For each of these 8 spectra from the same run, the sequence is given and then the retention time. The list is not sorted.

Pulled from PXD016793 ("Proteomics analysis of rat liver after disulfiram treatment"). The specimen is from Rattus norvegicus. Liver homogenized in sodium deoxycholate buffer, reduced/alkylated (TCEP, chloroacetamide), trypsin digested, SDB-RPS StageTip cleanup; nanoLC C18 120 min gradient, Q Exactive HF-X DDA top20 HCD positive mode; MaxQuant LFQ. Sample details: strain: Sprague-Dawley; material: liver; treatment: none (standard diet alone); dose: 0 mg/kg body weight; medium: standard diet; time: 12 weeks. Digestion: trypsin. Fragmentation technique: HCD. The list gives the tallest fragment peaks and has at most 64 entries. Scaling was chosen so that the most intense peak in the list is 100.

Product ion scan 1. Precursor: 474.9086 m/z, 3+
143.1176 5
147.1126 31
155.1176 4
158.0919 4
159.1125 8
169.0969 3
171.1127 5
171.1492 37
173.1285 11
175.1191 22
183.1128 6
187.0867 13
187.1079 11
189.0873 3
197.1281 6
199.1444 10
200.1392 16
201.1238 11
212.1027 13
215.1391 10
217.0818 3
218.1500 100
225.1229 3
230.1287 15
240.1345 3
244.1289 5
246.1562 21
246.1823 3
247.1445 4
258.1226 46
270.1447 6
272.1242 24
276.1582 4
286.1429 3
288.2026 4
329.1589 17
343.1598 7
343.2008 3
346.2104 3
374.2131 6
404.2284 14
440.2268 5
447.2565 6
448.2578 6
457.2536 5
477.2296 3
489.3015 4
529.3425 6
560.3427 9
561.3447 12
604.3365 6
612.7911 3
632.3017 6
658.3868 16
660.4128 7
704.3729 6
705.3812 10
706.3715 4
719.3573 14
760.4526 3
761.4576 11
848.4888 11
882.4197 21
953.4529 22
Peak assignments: y_1 (147.1126) | y_2 (276.1582) | y_5 (604.3365) | y_6 (719.3573) | y_7 (882.4197) | y_8 (953.4529) | y_8²⁺ (477.2296) | y_11²⁺ (612.7911) | b_2 (199.1444) | b_7 (704.3729) | a_2 (171.1492) | internal VGD (272.1242) | internal GDVA (343.1598)
Top candidate: VVGDVAYDEAKEK (confidence 99%)
Looks chimeric with: VSTVLTAQK, charge 2, m/z 473.78; its peaks: b_2 (187.1079) | y_3 (346.2104) | y_4 (447.2565) | y_5 (560.3427) | y_7 (760.4526)
Recorded at 46.7 min

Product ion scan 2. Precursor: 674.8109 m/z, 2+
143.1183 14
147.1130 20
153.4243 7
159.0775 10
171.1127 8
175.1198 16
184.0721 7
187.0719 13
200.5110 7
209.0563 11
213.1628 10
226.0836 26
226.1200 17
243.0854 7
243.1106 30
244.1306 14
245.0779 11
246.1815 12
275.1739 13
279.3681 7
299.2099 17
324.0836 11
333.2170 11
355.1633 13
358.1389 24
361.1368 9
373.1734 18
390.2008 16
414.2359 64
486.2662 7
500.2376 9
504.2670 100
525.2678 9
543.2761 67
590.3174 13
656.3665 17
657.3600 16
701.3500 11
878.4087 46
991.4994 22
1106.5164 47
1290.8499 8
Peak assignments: y_1 (147.1130) | y_2 (246.1815) | y_3 (333.2170) | y_5 (590.3174) | y_7 (878.4087) | y_8 (991.4994) | y_9 (1106.5164) | b_2 (243.1106) | b_3 (358.1389) | y_6-NH3 (701.3500) | b_2-NH3 (226.0836)
Top candidate: NQDLC[Carbamidomethyl]QQESVK (confidence 99%)
Recorded at 36.0 min

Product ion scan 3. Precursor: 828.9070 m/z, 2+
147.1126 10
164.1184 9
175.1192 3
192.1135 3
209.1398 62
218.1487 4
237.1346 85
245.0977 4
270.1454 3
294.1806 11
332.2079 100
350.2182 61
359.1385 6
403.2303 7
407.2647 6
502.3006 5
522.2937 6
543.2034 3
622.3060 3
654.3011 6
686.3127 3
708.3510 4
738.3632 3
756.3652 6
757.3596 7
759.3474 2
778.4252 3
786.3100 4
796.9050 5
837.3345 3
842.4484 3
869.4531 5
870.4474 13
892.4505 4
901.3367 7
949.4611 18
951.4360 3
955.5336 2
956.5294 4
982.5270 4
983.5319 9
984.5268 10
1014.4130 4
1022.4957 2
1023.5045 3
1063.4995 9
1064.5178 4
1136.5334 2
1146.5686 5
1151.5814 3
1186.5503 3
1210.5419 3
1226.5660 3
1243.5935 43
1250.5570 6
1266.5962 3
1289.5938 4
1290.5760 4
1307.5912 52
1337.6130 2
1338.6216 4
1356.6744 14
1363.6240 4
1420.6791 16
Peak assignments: y_1 (147.1126) | y_2 (294.1806) | y_3 (407.2647) | y_4 (522.2937) | y_6 (738.3632) | y_8 (949.4611) | y_9 (1063.4995) | y_10 (1210.5419) | y_11 (1307.5912) | y_11²⁺ (654.3011) | y_12 (1420.6791) | b_2 (237.1346) | b_3 (350.2182) | b_6 (708.3510) | b_11 (1250.5570) | b_12 (1363.6240) | y_11-CH4SO (1243.5935) | y_11-H2O (1289.5938) | y_11-NH3 (1290.5760) | y_12-CH4SO (1356.6744) | b_3-H2O (332.2079) | b_11-CH4SO (1186.5503) | a_2 (209.1398) | parent-CH4SO²⁺ (796.9050) | internal PM[Oxidation]N (359.1385) | internal PNTDD (543.2034)
Top candidate: HVIPM[Oxidation]NPNTDDLFK (confidence 99%)
Looks chimeric with: TSRPENAIIYSNNEDFQVGQAK, charge 3, m/z 827.74; its peaks: y_2 (218.1487) | y_4 (403.2303) | y_5 (502.3006) | b_7 (756.3652) | y_8 (892.4505) | b_9 (982.5270)
Recorded at 83.5 min

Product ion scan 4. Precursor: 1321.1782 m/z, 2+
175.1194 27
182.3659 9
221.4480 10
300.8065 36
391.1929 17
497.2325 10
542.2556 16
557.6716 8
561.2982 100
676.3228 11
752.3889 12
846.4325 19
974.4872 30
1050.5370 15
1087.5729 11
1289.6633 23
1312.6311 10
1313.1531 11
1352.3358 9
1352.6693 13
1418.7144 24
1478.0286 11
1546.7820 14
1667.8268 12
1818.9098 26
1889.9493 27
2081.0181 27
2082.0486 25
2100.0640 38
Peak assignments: y_1 (175.1194) | y_3 (391.1929) | y_5 (561.2982) | y_6 (676.3228) | y_8 (846.4325) | y_9 (974.4872) | y_10 (1087.5729) | y_12 (1289.6633) | y_13 (1418.7144) | y_14 (1546.7820) | y_17 (1818.9098) | y_18 (1889.9493) | y_20 (2100.0640) | y_20²⁺ (1050.5370) | b_6 (542.2556) | b_8 (752.3889) | b_14 (1352.6693) | b_17 (1667.8268) | b_21 (2081.0181) | y_20-H2O (2082.0486)
Top candidate: LDQGGAPLAGTNKETTIQGLDGLSER (confidence 99%)
Recorded at 97.3 min

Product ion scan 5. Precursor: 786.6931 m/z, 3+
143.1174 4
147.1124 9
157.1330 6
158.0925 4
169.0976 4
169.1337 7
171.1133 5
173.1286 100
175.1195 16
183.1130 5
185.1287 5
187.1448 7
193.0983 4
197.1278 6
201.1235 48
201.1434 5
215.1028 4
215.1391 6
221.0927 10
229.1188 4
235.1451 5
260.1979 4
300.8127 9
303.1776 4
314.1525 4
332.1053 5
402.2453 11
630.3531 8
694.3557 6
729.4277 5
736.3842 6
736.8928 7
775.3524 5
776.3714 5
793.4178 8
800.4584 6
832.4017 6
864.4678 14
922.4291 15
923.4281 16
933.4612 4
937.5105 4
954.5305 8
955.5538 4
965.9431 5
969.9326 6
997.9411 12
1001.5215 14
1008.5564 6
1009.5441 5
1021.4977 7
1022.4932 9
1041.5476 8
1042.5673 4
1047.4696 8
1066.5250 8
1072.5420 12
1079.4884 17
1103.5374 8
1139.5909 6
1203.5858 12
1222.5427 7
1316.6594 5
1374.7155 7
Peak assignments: y_1 (175.1195) | y_6 (694.3557) | y_7 (793.4178) | y_8 (864.4678) | y_9 (1001.5215) | y_10 (1072.5420) | y_11 (1203.5858) | y_12 (1316.6594) | y_15²⁺ (832.4017) | y_19²⁺ (997.9411) | y_20²⁺ (1079.4884) | b_2 (201.1235) | y_1-NH3 (158.0925) | y_6-CH4SO (630.3531) | y_7-CH4SO (729.4277) | y_8-CH4SO (800.4584) | y_10-CH4SO (1008.5564) | b_2-H2O (183.1130) | a_2 (173.1286) | internal AV-CO (143.1174) | internal LA-CO (157.1330) | internal AV (171.1133) | internal LA (185.1287) | internal YG-CO (193.0983) | internal YG (221.0927) | internal GGGC[Carbamidomethyl] (332.1053)
Top candidate: TVYGGGC[Carbamidomethyl]SEMLMAHAVTM[Oxidation]LASR (confidence 99%)
Recorded at 116.4 min

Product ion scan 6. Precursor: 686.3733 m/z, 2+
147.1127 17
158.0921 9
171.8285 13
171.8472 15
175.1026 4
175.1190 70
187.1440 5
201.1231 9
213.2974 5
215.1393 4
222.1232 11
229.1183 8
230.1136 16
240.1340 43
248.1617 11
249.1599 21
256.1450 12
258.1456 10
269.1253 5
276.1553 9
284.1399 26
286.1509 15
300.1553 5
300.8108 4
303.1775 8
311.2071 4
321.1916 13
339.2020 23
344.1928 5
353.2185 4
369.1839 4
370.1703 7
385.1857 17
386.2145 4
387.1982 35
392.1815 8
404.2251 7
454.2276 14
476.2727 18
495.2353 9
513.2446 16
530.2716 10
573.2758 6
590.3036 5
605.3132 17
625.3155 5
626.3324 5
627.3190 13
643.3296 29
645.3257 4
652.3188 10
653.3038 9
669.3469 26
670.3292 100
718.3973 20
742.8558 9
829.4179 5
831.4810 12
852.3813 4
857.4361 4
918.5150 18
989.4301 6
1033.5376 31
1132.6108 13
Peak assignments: y_1 (147.1127) | y_2 (276.1553) | y_4 (476.2727) | y_5 (605.3132) | y_6 (718.3973) | y_7 (831.4810) | y_8 (918.5150) | y_9 (1033.5376) | y_10 (1132.6108) | b_2 (240.1340) | b_3 (339.2020) | b_4 (454.2276) | y_2-H2O (258.1456) | b_2-H2O (222.1232) | b_3-H2O (321.1916) | a_3 (311.2071)
Top candidate: [Gln->pyro-Glu]-QKVDSLLESLEK (confidence 99%)
Recorded at 118.7 min

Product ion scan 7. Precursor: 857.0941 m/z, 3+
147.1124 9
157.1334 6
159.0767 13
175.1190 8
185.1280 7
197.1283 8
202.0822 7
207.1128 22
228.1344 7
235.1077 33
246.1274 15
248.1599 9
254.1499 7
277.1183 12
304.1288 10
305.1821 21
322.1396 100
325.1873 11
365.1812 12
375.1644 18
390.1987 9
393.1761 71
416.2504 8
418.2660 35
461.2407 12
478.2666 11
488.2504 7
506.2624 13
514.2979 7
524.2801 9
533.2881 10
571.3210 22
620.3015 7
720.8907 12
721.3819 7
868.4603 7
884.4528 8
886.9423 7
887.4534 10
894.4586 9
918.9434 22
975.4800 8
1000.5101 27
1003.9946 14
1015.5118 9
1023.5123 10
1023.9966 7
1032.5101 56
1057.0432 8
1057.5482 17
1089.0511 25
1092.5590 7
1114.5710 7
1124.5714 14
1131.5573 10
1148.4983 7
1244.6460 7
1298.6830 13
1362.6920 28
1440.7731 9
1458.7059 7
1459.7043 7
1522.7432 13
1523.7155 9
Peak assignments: y_1 (147.1124) | y_2 (248.1599) | y_3 (305.1821) | y_4 (418.2660) | y_5 (533.2881) | y_8 (894.4586) | y_9 (1023.5123) | y_12 (1362.6920) | y_17²⁺ (918.9434) | y_18²⁺ (975.4800) | y_19²⁺ (1003.9946) | y_20²⁺ (1032.5101) | y_21²⁺ (1089.0511) | y_22²⁺ (1124.5714) | b_2 (159.0767) | b_3 (322.1396) | b_4 (393.1761) | b_5 (506.2624) | b_7 (620.3015) | y_17-CH4SO²⁺ (886.9423) | y_20-CH4SO²⁺ (1000.5101) | y_20-NH3²⁺ (1023.9966) | b_3-H2O (304.1288) | b_4-H2O (375.1644) | b_5-H2O (488.2504) | a_4 (365.1812) | a_5 (478.2666) | internal AL-CO (157.1334) | internal AL (185.1280) | internal GSG (202.0822) | internal AY-CO (207.1128) | internal LGG (228.1344) | internal AY (235.1077)
Top candidate: SAYALGGLGSGIC[Carbamidomethyl]PNKETLM[Oxidation]DLGTK (confidence 99%)
Recorded at 109.9 min

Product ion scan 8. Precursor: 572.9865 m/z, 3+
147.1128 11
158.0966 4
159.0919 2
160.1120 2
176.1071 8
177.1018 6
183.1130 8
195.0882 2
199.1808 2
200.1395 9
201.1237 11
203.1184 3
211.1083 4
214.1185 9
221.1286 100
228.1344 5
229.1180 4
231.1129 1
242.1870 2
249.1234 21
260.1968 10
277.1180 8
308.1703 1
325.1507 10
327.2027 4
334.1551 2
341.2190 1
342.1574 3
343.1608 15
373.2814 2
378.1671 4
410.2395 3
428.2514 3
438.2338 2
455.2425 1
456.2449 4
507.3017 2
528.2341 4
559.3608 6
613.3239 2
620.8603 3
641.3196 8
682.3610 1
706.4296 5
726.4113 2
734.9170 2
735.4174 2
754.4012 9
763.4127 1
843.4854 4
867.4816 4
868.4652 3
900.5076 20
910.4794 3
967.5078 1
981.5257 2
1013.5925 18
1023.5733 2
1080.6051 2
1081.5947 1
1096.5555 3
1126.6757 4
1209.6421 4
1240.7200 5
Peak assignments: y_1 (147.1128) | y_2 (260.1968) | y_3 (373.2814) | y_4 (559.3608) | y_5 (706.4296) | y_6 (843.4854) | y_7 (900.5076) | y_8 (1013.5925) | y_8²⁺ (507.3017) | y_9 (1126.6757) | y_10 (1240.7200) | y_10²⁺ (620.8603) | y_12²⁺ (734.9170) | b_2 (249.1234) | b_3 (378.1671) | y_2-H2O (242.1870) | y_12-NH3²⁺ (726.4113) | b_2-H2O (231.1129) | a_2 (221.1286) | internal GH (195.0882) | internal NI-CO (200.1395) | internal EV-CO (201.1237) | internal EV-H2O (211.1083) | internal VN (214.1185) | internal NI (228.1344) | internal EV (229.1180) | internal FE (277.1180) | internal LGH (308.1703) | internal EVN-H2O (325.1507) | internal VNI (327.2027) | internal FW (334.1551) | internal NIL (341.2190) | internal GHF (342.1574) | internal EVN (343.1608) | internal LGHF (455.2425) | internal EVNI (456.2449) | internal GHFW (528.2341) | Imm-W (159.0919) | y_12²⁺+i (735.4174)
Top candidate: TFEVNILGHFWIIK (confidence 99%)
Recorded at 135.3 min